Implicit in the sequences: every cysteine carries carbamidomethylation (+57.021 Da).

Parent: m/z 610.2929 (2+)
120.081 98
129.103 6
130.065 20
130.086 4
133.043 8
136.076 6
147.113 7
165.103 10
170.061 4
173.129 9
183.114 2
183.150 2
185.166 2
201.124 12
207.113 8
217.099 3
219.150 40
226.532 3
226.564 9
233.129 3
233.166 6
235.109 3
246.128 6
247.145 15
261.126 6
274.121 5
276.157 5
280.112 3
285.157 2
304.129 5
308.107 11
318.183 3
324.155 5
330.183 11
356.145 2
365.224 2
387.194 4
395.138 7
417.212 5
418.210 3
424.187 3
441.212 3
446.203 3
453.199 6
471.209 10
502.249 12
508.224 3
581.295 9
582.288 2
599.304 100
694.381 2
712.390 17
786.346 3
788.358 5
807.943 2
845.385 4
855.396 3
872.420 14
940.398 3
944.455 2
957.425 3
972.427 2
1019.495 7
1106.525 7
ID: FVANPYYW[Dioxidation]K - 0.40; alternatively another sequence or form - 0.60
Observed mass: 1218.571 Da
Peak assignments: 147.113 is y1; 788.358 is y5; 247.145 is b2; 318.183 is b3; 855.396 is b7; 129.103 is y1-H2O; 130.086 is y1-NH3; 219.150 is a2; 285.157 is internal VAN; 424.187 is internal PYY; 446.203 is internal ANPY; 120.081 is imm F; 136.076 is imm Y

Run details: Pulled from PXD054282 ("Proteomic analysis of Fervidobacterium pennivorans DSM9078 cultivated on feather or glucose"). Sample organism: Fervidobacterium pennivorans DSM 9078. Experimental condition: strain: DSM 9078; genome: CP003260. For digestion, trypsin was used. The experiment used Orbitrap Exploris 480 as its mass spectrometer.